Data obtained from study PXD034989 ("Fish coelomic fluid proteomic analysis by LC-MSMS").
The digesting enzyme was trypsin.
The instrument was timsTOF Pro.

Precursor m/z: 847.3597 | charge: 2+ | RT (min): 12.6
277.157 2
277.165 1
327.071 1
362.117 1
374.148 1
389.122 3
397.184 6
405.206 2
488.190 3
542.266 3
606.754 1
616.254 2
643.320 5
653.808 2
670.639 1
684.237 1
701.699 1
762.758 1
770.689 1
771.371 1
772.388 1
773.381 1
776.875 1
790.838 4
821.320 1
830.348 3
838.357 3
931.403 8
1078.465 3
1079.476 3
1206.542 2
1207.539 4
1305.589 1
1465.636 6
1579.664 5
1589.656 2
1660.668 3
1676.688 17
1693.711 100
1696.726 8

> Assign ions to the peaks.
- int NC(+57.02)V, 374.148
- b3, 389.122
- y3, 405.206
- b4, 488.190
- y4, 542.266
- b5, 616.254
- y5, 643.320
- y6, 771.371
- prec-18^2+, 838.357
- y7, 931.403
- y8, 1078.465
- y8 M+1, 1079.476
- y9, 1206.542
- y10, 1305.589
- y11, 1465.636
- y12, 1579.664
- prec, 1693.711

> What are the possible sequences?
- NNC(+57.02)VQFC(+57.02)QTHETR (prob. 0.99)

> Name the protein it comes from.
Complement component C6 (LOC113039134, A0A6P6IYH3, Carassius auratus), residues 408 to 420; the same sequence is also encoded elsewhere (other genes: 1).

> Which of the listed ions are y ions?
y3, y4, y5, y6, y7, y8, y9, y10, y11 and y12.

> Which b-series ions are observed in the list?
b3, b4 and b5.

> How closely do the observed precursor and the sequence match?
The calculated m/z is 847.3621, so the error is -2.8 ppm.